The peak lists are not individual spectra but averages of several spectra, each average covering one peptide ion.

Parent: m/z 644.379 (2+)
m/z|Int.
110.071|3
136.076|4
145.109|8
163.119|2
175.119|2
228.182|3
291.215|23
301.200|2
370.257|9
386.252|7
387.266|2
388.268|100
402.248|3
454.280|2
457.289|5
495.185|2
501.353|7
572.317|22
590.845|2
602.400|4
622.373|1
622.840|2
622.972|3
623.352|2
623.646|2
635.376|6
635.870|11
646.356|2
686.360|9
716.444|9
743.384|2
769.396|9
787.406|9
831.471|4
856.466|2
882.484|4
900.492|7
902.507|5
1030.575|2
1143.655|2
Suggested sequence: [+144.1021]-LQADNTLPK[+144.1021]
Probability: 0.99
Mods: an iTRAQ 4-plex tag on the N-terminus and an iTRAQ 4-plex tag on K9
Interpreted peaks: 291.215 (y1) | 388.268 (y2) | 501.353 (y3) | 602.400 (y4) | 716.444 (y5) | 831.471 (y6) | 902.507 (y7) | 1030.575 (y8) | 386.252 (b2) | 457.289 (b3) | 572.317 (b4) | 686.360 (b5) | 787.406 (b6) | 900.492 (b7) | 370.257 (y2-H2O) | 769.396 (b6-H2O) | 882.484 (b7-H2O) | 635.376 (prec-H2O 2+) | 635.870 (prec-NH3 2+) | 145.109 (tag ion)

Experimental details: The sample comes from Plasmodium falciparum. Fragmentation | HCD.